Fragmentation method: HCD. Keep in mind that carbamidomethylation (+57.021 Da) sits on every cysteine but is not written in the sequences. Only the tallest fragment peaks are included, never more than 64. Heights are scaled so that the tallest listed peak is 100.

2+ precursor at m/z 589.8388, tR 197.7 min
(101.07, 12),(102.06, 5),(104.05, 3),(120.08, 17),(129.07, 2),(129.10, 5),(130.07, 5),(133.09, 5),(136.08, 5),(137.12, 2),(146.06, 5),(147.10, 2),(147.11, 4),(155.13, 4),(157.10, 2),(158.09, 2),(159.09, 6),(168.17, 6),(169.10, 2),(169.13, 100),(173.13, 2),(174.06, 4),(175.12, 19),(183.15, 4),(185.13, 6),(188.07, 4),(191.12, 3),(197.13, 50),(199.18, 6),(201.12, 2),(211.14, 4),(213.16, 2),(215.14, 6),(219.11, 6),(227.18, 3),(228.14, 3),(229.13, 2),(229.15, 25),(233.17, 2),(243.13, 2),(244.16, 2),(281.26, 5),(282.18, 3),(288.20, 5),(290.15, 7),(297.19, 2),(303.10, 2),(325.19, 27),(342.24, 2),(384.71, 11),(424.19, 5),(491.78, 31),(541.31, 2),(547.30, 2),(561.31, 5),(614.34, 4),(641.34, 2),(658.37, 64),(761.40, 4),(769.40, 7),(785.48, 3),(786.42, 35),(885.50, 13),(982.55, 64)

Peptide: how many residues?
Peptide length = 10 residues.

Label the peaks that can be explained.
y1 +R = 175.12; y2 +L = 288.20; y4 +SW = 561.31; y5 +P = 658.37; y6 +Q = 786.42; y7 +V = 885.50; y8 +P = 982.55; y8^2+ = 491.78; y9^2+ +V = 541.31; b2 +PV = 197.13; y1-NH3 = 158.09; y5-NH3 = 641.34; y6-NH3 = 769.40; y6-H2O^2+ = 384.71; a2 = 169.13; int(VQ) = 228.14; int(PVQ) = 325.19; imm Q = 101.07; imm W = 159.09

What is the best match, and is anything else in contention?
PVPVQPSWLR
Est. probability: 0.99

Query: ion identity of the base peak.
Peak m/z 169.13 -> a2: the first 2 residues (PV), charge 1+, minus CO.

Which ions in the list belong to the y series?
y1, y2, y4, y5, y6, y7, y8 and y9.

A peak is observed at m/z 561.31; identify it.
m/z 561.31 represents y4, namely the last 4 residues (SWLR), charge 1+.

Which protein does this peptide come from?
Heat shock protein beta-6 (HSPB6, O14558), residues 4 to 13.